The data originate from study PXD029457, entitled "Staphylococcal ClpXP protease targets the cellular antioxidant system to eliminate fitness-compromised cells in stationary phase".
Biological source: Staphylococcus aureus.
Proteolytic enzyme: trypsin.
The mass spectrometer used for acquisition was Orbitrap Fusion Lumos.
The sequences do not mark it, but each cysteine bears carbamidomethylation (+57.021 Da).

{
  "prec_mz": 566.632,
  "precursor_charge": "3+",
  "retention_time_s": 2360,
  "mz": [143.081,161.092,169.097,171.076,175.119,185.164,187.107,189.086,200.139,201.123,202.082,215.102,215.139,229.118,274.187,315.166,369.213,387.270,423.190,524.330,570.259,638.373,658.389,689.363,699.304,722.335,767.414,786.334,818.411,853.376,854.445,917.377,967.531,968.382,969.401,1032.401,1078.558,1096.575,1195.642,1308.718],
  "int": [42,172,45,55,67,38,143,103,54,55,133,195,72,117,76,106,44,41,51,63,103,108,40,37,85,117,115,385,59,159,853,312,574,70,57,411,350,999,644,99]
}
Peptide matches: {"TSSNLVEISENHLVR": 0.99}
Modifications: none | Share of listed intensity explained: 65% | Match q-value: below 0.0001 | Residues whose order the peaks leave open: T1-S2, S3-N4
Fragment matches: y1 (175.12) | y2 (274.19) | y3 (387.27) | y4 (524.33) | y5 (638.37) | y6 (767.41) | y7 (854.45) | y8 (967.53) | y9 (1096.58) | y10 (1195.64) | y11 (1308.72) | b2 (189.09) | y9-H2O (1078.56) | b2-H2O (171.08) | a2 (161.09) | internal IS (201.12) | internal SN (202.08) | internal VE (229.12) | internal SNL (315.17)